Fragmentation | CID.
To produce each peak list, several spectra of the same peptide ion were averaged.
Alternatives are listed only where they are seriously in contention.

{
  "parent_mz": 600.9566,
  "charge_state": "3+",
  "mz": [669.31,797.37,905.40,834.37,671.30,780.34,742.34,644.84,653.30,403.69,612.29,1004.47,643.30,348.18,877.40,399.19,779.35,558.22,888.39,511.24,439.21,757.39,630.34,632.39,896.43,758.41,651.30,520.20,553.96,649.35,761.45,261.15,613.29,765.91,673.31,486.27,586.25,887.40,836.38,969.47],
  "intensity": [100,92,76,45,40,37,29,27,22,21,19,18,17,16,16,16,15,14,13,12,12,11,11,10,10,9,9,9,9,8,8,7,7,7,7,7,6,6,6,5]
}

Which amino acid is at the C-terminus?
K (lysine).

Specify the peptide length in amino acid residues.
It contains 17 residues.

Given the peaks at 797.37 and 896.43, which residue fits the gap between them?
gap=99.06; residue=valine (V); residue mass=99.07

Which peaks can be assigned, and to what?
mz,ion
669.31,y7
797.37,y8
905.40,b8
834.37,b7
671.30,b6
780.34,y8-17
653.30,b6-18
612.29,y6
1004.47,b9
643.30,a6
348.18,y4
877.40,a8
399.19,y8^2
779.35,y8-18
558.22,b5
511.24,y5
896.43,y9
651.30,y7-18
261.15,y3
613.29,y6 isotope

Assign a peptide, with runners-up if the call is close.
GFHTDLYAVQGTYSGGK, near certain, 99%

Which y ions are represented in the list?
y3, y4, y5, y6, y7, y8 and y9.

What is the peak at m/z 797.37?
Peak at m/z 797.37, assigned y8: the last 8 residues (QGTYSGGK), charge 1+.